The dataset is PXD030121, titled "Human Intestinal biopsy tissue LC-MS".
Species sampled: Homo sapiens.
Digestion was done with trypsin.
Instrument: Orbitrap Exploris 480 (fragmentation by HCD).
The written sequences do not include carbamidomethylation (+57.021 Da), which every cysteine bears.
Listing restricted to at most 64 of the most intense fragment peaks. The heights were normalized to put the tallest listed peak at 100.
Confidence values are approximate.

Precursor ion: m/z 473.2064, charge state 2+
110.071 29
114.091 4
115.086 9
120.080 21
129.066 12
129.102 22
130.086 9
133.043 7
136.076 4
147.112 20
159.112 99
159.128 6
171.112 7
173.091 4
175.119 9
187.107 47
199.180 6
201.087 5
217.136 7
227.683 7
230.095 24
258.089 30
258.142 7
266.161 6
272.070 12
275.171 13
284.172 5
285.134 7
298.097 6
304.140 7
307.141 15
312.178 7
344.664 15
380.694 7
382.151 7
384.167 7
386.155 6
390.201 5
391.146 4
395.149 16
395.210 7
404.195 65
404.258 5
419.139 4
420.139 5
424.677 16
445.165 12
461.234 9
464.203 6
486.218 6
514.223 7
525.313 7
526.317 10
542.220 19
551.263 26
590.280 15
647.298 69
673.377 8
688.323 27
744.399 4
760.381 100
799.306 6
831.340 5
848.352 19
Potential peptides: {"PCHFPCK": "99%"}
Calculated monoisotopic mass: 944.3997 Da | Precursor mass error: -1.5 ppm | Explained intensity: 42% | Bonds covered: 6 of 6 | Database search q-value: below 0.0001 | Protein: Polymeric immunoglobulin receptor (PIGR, P01833) | Species: Homo sapiens | Observed mass: 944.398 Da | Specificity: one end was not made by the enzyme
Peak annotations:
- imm(H), 110.071
- imm(F), 120.080
- y1-H2O, 129.102
- y1-NH3, 130.086
- imm(C(cam)), 133.043
- y1, 147.112
- a2, 230.095
- b2, 258.089
- y2, 307.141
- y5 2+, 344.664
- b6-H2O 2+, 391.146
- b3, 395.149
- y3, 404.195
- y6 2+, 424.677
- internal CHF, 445.165
- precursor-H2O 2+, 464.203
- a4, 514.223
- b4, 542.220
- y4, 551.263
- y5, 688.323
- b6, 799.306
- y6, 848.352